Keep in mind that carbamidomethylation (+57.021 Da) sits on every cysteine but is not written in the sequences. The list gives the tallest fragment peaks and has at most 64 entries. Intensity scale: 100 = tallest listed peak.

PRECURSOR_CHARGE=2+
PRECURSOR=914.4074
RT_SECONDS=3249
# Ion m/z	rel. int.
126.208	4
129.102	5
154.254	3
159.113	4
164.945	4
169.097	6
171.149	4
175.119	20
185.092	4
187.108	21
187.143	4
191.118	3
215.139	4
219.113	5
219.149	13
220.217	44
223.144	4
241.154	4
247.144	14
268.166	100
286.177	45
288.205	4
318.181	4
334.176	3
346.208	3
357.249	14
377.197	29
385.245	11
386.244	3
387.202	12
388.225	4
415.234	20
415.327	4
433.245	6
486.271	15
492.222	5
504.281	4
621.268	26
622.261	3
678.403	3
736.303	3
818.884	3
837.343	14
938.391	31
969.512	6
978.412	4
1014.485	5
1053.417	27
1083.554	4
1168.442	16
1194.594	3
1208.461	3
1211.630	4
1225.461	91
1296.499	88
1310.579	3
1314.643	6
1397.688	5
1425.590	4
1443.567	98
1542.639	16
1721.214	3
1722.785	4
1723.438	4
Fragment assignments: 175.12: y1 +R | 377.20: y3 +AM | 492.22: y4 +D | 621.27: y5 +E | 837.34: y7 +TD | 938.39: y8 +T | 1053.42: y9 +D | 1168.44: y10 +D | 1225.46: y11 +G | 1296.50: y12 +A | 1443.57: y13 +F | 1542.64: y14 +V | 187.11: b2 +VS | 286.18: b3 +V | 385.25: b4 +V | 169.10: b2-H2O | 268.17: b3-H2O | 159.11: a2 | 357.25: a4 | 191.12: internal FA-CO | 219.11: internal FA | 219.15: internal VF-CO | 247.14: internal VF | 318.18: internal VFA | 433.25: internal SVVF
Interpretation: VSVVFAGDDTTDEDAMR (0.99)
Chemical formula: C75H118N20O31S | Theoretical neutral mass: 1826.7993 Da | Error: +0.5 ppm | Bonds covered: 13 of 16 | Species: Drosophila melanogaster | Precursor neutral mass: 1826.800 Da | Stretches of unproven order: V1-S2, T11-D12, A15-M16

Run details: Sample species: Drosophila melanogaster. Sample details: material: flight muscle. The protease here was trypsin. Fragmentation: HCD; instrument: Q Exactive HF.